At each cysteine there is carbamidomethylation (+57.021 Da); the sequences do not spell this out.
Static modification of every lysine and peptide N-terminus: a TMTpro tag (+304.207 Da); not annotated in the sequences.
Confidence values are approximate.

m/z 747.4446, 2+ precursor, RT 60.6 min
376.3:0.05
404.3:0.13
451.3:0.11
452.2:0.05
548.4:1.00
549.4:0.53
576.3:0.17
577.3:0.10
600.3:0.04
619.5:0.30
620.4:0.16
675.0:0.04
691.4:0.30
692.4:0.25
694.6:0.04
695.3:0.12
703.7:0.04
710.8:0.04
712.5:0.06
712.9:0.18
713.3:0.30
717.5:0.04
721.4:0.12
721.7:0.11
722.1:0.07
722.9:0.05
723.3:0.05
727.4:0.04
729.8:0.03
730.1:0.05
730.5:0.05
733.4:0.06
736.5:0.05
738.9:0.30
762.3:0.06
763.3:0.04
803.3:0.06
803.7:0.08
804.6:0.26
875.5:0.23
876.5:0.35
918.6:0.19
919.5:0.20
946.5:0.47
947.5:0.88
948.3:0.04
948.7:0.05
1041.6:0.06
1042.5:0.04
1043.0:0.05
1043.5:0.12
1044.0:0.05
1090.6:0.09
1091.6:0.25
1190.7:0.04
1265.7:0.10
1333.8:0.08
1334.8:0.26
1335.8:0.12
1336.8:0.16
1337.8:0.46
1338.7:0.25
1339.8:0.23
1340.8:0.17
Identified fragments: 376.3 is a(1), 404.3 is b(1), 451.3 is y(1), 548.4 is y(2) or a(3), 576.3 is b(3), 619.5 is y(3), 620.4 is y(3) isotope, 691.4 is b(4), 762.3 is b(5), 763.3 is b(5) isotope, 875.5 is b(6), 918.6 is y(6), 946.5 is b(7), 1043.5 is b(8), 1090.6 is y(8)
Best candidate: VGDDALAPK
Probability correct: 0.99
PTMs: only the fixed ones | Molecular formula: C54[13C]14H114N12[15N]4O20 | Precursor mass error: +0.0 ppm | Share of listed intensity explained: 33% | From protein: Probable helicase HelY (KY5_1432c, A0A291Q3V7) | Neutral mass: 1492.875 Da

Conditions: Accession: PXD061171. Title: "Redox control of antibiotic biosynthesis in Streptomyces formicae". The sample derives from Streptomyces formicae. Sample details: material: whole-cell biomass; medium: SFM agar; time: 5 days growth. Proteolysis was carried out with trypsin. Instrument: Orbitrap Eclipse; fragmentation: CID. Low-resolution MS/MS; allow 0.5 m/z on fragment masses.